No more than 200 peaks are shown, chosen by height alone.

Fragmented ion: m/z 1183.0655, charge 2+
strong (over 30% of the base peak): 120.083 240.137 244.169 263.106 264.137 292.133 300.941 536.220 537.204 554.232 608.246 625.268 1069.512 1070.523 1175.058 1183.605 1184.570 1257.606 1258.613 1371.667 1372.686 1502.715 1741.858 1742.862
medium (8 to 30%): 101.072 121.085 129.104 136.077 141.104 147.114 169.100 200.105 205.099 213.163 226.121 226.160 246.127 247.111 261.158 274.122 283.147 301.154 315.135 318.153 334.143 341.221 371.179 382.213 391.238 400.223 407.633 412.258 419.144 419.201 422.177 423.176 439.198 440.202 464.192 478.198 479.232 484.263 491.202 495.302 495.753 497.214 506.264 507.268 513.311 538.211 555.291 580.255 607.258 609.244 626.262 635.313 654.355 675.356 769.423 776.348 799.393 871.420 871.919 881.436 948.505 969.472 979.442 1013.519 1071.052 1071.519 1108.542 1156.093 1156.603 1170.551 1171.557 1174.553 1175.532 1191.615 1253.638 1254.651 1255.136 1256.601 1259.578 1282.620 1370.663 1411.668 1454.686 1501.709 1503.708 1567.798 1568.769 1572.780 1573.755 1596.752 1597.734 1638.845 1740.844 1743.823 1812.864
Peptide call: QYFDAPAAMLSTGMFVEDFPK (99%)
Matched intensity: 46%; Bond coverage: 16 of 20; Residues whose order the peaks leave open: Q1-Y2, P6-A7, G13-M14, F15-V16
Assignments:
147.114 y1
244.169 y2
391.238 y3
506.264 y4
635.313 y5
881.436 y7
1069.512 y9
1170.551 y10
1257.606 y11
1370.663 y12
1501.709 y13
1572.780 y14
1740.844 y16
292.133 b2
439.198 b3
554.232 b4
625.268 b5
1108.542 b10
129.104 y1-H2O
274.122 b2-H2O
422.177 b3-NH3
536.220 b4-H2O
537.204 b4-NH3
607.258 b5-H2O
608.246 b5-NH3
776.348 b7-NH3
101.072 a1
264.137 a2
1174.553 p-NH3++
240.137 int. APA
334.143 int. FDA
371.179 int. PAAM
484.263 int. PAAML
120.083 immonium F
136.077 immonium Y
121.085 immonium F isotope
440.202 b3 isotope
538.211 b4-NH3 isotope
609.244 b5-NH3 isotope
1070.523 y9 isotope
1071.519 y9 2nd isotope
1171.557 y10 isotope
1175.058 p-NH3++ isotope
1258.613 y11 isotope
1371.667 y12 isotope

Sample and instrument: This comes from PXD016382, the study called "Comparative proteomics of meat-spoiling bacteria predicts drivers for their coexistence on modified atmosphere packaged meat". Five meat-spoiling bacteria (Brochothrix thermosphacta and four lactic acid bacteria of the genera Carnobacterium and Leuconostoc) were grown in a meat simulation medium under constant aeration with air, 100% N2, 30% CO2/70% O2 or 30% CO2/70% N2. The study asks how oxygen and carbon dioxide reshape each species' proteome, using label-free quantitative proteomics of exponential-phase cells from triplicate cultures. Sample conditions: material: bacterial cells; medium: meat simulation medium; time: exponential growth phase. enzyme=trypsin. The peptide ions were fragmented by HCD; the mass spectrometer was Q Exactive HF-X.